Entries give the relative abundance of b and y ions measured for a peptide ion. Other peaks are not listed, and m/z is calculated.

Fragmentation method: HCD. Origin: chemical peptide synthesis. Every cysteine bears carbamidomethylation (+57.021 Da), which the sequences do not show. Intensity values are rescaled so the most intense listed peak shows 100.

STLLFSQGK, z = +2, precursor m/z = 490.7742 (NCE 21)
147.113 1.0 (y1)
189.087 37.0 (b2)
204.134 6.0 (y2)
302.171 31.0 (b3)
332.193 4.0 (y3)
396.734 26.0 (y7^2)
415.255 24.0 (b4)
419.225 28.0 (y4)
447.258 4.0 (y8^2)
562.324 6.0 (b5)
566.293 100.0 (y5)
649.356 1.0 (b6)
679.377 78.0 (y6)
792.461 63.0 (y7)

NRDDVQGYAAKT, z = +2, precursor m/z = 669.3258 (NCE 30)
120.066 1.0 (y1)
248.160 37.0 (y2)
271.151 2.0 (b2)
319.198 14.0 (y3)
386.178 4.0 (b3)
390.235 11.0 (y4)
393.180 9.0 (b7^2)
474.712 14.0 (b8^2)
501.205 16.0 (b4)
510.231 15.0 (b9^2)
545.749 3.0 (b10^2)
600.274 11.0 (b5)
609.797 6.0 (b11^2)
610.320 8.0 (y6)
728.332 18.0 (b6)
738.378 2.0 (y7)
785.354 26.0 (b7)
837.446 5.0 (y8)
948.417 32.0 (b8)
952.473 2.0 (y9)
1019.454 53.0 (b9)
1067.500 2.0 (y10)
1090.491 100.0 (b10)

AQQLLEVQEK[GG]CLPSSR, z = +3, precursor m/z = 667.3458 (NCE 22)
175.119 1.0 (y1)
200.103 39.0 (b2)
223.622 1.0 (y4^2)
262.151 1.0 (y2)
328.162 19.0 (b3)
441.246 13.0 (b4)
446.236 43.0 (y4)
481.248 7.0 (y7^2)
545.769 5.0 (y8^2)
554.330 5.0 (b5)
559.320 10.0 (y5)
609.798 9.0 (y9^2)
641.344 3.0 (b10^2)
659.333 20.0 (y10^2)
683.372 5.0 (b6)
719.350 16.0 (y6)
721.359 2.0 (b11^2)
723.854 23.0 (y11^2)
780.396 51.0 (y12^2)
782.441 3.0 (b7)
836.938 54.0 (y13^2)
900.967 100.0 (y14^2)
961.488 6.0 (y7)
1039.542 2.0 (b9)
1090.531 7.0 (y8)
1218.590 6.0 (y9)
1317.658 3.0 (y10)

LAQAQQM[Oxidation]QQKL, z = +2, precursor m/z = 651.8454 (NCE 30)
185.128 54.7 (b2)
313.187 100.0 (b3)
384.224 32.8 (b4)
388.255 87.5 (y3)
460.237 17.2 (y7^2)
495.755 10.9 (y8^2)
512.283 18.8 (b5)
516.314 31.2 (y4)
559.785 28.1 (y9^2)
595.303 26.6 (y10^2)
787.377 25.0 (b7)
791.408 46.9 (y6)
915.435 25.0 (b8)
919.467 39.1 (y7)
990.504 95.3 (y8)
1118.562 20.3 (y9)

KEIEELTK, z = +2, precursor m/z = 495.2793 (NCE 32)
147.113 39.2 (y1)
248.160 38.0 (y2)
258.145 7.6 (b2)
361.245 19.0 (y3)
371.229 10.1 (b3)
422.227 2.5 (b7^2)
490.287 20.3 (y4)
500.271 5.1 (b4)
619.330 31.6 (y5)
629.314 13.9 (b5)
732.414 84.8 (y6)
742.398 19.0 (b6)
843.446 26.6 (b7)
861.456 100.0 (y7)

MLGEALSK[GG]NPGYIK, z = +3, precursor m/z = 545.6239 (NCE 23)
147.113 4.0 (y1)
245.132 20.0 (b2)
260.197 3.0 (y2)
289.171 4.0 (y5^2)
302.153 1.0 (b3)
346.192 2.0 (y6^2)
423.260 1.0 (y3)
431.196 1.0 (b4)
467.261 3.0 (y7^2)
480.282 1.0 (y4)
502.233 3.0 (b5)
510.777 7.0 (y8^2)
529.769 4.0 (b9^2)
567.319 6.0 (y9^2)
577.334 18.0 (y5)
602.838 8.0 (y10^2)
615.317 5.0 (b6)
667.359 4.0 (y11^2)
688.337 2.0 (b12^2)
691.377 9.0 (y6)
695.870 100.0 (y12^2)
702.349 1.0 (b7)
752.412 45.0 (y13^2)
933.515 4.0 (y7)
1020.547 8.0 (y8)
1133.631 1.0 (y9)

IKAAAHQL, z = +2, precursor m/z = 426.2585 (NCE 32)
132.102 3.0 (y1)
242.186 14.0 (b2)
260.160 15.0 (y2)
296.682 3.0 (b6^2)
313.223 4.0 (b3)
360.711 5.0 (b7^2)
369.716 35.0 (y7^2)
397.219 39.0 (y3)
468.257 14.0 (y4)
539.294 18.0 (y5)
592.357 13.0 (b6)
610.331 100.0 (y6)
738.426 25.0 (y7)

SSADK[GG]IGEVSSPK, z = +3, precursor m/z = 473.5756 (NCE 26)
147.113 4.0 (y1)
175.071 26.0 (b2)
244.166 17.0 (y2)
246.108 2.0 (b3)
259.153 4.0 (y5^2)
302.140 4.0 (b5^2)
331.198 11.0 (y3)
352.185 3.0 (y7^2)
358.682 3.0 (b6^2)
361.135 5.0 (b4)
387.193 2.0 (b7^2)
408.727 3.0 (y8^2)
418.230 37.0 (y4)
451.714 2.0 (b8^2)
517.298 40.0 (y5)
529.796 14.0 (y9^2)
587.309 14.0 (y10^2)
603.273 19.0 (b5)
622.828 41.0 (y11^2)
646.341 23.0 (y6)
666.344 12.0 (y12^2)
703.362 100.0 (y7)
716.357 9.0 (b6)
773.379 3.0 (b7)
816.446 16.0 (y8)
902.421 8.0 (b8)
1001.490 1.0 (b9)

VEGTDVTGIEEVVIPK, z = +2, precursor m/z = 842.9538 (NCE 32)
147.113 10.0 (y1)
229.118 46.0 (b2)
244.166 100.0 (y2)
286.140 15.0 (b3)
357.250 23.0 (y3)
387.187 6.0 (b4)
456.318 11.0 (y4)
502.214 23.0 (b5)
555.386 6.0 (y5)
601.283 6.0 (b6)
684.429 5.0 (y6)
700.388 5.0 (y13^2)
702.330 2.0 (b7)
759.352 1.0 (b8)
813.472 16.0 (y7)
872.436 3.0 (b9)
926.556 5.0 (y8)
983.577 24.0 (y9)
1001.479 5.0 (b10)
1084.625 35.0 (y10)
1130.521 4.0 (b11)
1183.693 8.0 (y11)
1229.590 3.0 (b12)
1298.720 8.0 (y12)
1399.768 2.0 (y13)
1456.789 8.0 (y14)

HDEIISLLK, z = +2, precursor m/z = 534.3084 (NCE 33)
147.113 100.0 (y1)
253.093 76.0 (b2)
260.197 54.0 (y2)
304.656 3.0 (b5^2)
348.172 13.0 (b6^2)
373.281 14.0 (y3)
382.136 31.0 (b3)
460.313 25.0 (y4)
495.220 49.0 (b4)
573.397 16.0 (y5)
608.304 36.0 (b5)
686.481 9.0 (y6)
695.336 58.0 (b6)
808.420 50.0 (b7)
815.524 35.0 (y7)
921.504 15.0 (b8)
930.551 64.0 (y8)

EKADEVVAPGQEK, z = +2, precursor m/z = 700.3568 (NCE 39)
147.113 6.0 (y1)
258.145 16.0 (b2)
276.155 5.0 (y2)
315.166 1.0 (y6^2)
329.182 12.0 (b3)
386.198 7.0 (b7^2)
404.214 4.0 (y3)
444.209 6.0 (b4)
461.235 14.0 (y4)
558.288 100.0 (y5)
573.251 2.0 (b5)
627.304 1.0 (b12^2)
629.325 31.0 (y6)
672.320 2.0 (b6)
728.394 10.0 (y7)
771.388 1.0 (b7)
827.462 3.0 (y8)
956.505 2.0 (y9)
1071.532 3.0 (y10)
1142.569 4.0 (y11)

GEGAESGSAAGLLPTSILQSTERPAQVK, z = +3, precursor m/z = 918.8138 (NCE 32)
147.113 4.0 (y1)
187.071 19.0 (b2)
244.093 35.0 (b3)
246.181 6.0 (y2)
315.130 11.0 (b4)
374.240 1.0 (y3)
444.173 6.0 (b5)
531.205 4.0 (b6)
542.330 13.0 (y5)
572.309 3.0 (y10^2)
588.226 2.0 (b7)
628.852 4.0 (y11^2)
698.431 9.0 (y6)
728.910 5.0 (y13^2)
746.295 3.0 (b9)
779.433 2.0 (y14^2)
817.332 2.0 (b10)
827.473 4.0 (y7)
827.960 100.0 (y15^2)
884.502 33.0 (y16^2)
928.521 7.0 (y8)
941.044 6.0 (y17^2)
969.555 31.0 (y18^2)
987.438 2.0 (b12)
1005.073 24.0 (y19^2)
1015.553 22.0 (y9)
1040.592 11.0 (y20^2)
1084.108 8.0 (y21^2)
1100.522 4.0 (b13)
1112.618 13.0 (y22^2)
1143.612 25.0 (y10)
1156.134 14.0 (y23^2)
1220.656 5.0 (y24^2)
1256.696 28.0 (y11)
1284.685 2.0 (y26^2)
1369.780 5.0 (y12)
1456.812 8.0 (y13)
1557.859 6.0 (y14)
1654.912 65.0 (y15)
1767.996 6.0 (y16)
1938.102 1.0 (y18)

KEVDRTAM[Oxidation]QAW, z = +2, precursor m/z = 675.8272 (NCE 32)
205.097 52.0 (y1)
258.145 6.0 (b2)
276.134 28.0 (y2)
357.213 6.0 (b3)
400.717 5.0 (b7^2)
404.193 3.0 (y3)
472.240 8.0 (b4)
474.234 26.0 (b8^2)
538.264 85.0 (b9^2)
573.782 100.0 (b10^2)
628.341 9.0 (b5)
729.389 6.0 (b6)
800.426 18.0 (b7)
879.414 13.0 (y7)
947.461 39.0 (b8)
994.441 15.0 (y8)
1075.520 15.0 (b9)
1093.510 31.0 (y9)
1146.557 20.0 (b10)
1222.552 21.0 (y10)

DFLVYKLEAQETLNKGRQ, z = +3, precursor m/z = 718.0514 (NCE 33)
147.076 18.0 (y1)
263.103 100.0 (b2)
301.672 4.0 (y5^2)
303.178 3.0 (y2)
358.214 4.0 (y6^2)
360.199 22.0 (y3)
376.187 71.0 (b3)
408.738 10.0 (y7^2)
473.259 3.0 (y8^2)
475.255 16.0 (b4)
488.294 13.0 (y4)
537.289 3.0 (y9^2)
572.807 11.0 (y10^2)
602.337 36.0 (y5)
637.328 15.0 (y11^2)
638.318 3.0 (b5)
668.843 1.0 (b11^2)
693.870 32.0 (y12^2)
715.421 21.0 (y6)
757.918 39.0 (y13^2)
766.413 4.0 (b6)
775.909 3.0 (b13^2)
816.469 27.0 (y7)
839.450 65.0 (y14^2)
879.497 3.0 (b7)
888.984 30.0 (y15^2)
945.511 33.0 (y8)
1008.540 4.0 (b8)
1073.570 10.0 (y9)
1079.577 3.0 (b9)
1144.607 14.0 (y10)
1273.650 12.0 (y11)
1386.734 5.0 (y12)